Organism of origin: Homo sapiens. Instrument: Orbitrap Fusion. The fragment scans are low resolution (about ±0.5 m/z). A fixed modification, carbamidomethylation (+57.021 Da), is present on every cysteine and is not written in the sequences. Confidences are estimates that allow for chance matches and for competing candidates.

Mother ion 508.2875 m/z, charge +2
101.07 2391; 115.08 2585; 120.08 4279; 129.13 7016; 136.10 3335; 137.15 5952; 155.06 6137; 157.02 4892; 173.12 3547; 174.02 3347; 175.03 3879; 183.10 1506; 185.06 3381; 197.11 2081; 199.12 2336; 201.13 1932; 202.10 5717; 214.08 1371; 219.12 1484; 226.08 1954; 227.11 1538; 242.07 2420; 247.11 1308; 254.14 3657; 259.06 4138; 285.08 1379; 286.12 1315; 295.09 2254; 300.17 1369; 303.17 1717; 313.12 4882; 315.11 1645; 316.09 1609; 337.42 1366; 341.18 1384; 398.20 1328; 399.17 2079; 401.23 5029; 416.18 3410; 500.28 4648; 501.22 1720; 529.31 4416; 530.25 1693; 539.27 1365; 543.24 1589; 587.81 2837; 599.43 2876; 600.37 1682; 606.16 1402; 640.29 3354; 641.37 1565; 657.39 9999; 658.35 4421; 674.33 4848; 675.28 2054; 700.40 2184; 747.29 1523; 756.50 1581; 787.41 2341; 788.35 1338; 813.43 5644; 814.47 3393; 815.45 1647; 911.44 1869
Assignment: NSNTVVFVK(+8)
Reliability: 99%
Source protein: TOX high mobility group box family member 4 (TOX4, O94842); Species: Homo sapiens; Measured neutral mass: 1014.560 Da
Explained peaks: y1 at 155.06, y2 at 254.14, y3 at 401.23, y4 at 500.28, y5 at 599.43, y5^2 at 300.17, y6 at 700.40, y7 at 814.47, b2 at 202.10, b3 at 316.09, y1-H2O at 137.15, b2-NH3 at 185.06, b4-H2O at 399.17, imm. F at 120.08, y4 M+1 at 501.22, y7 M+1 at 815.45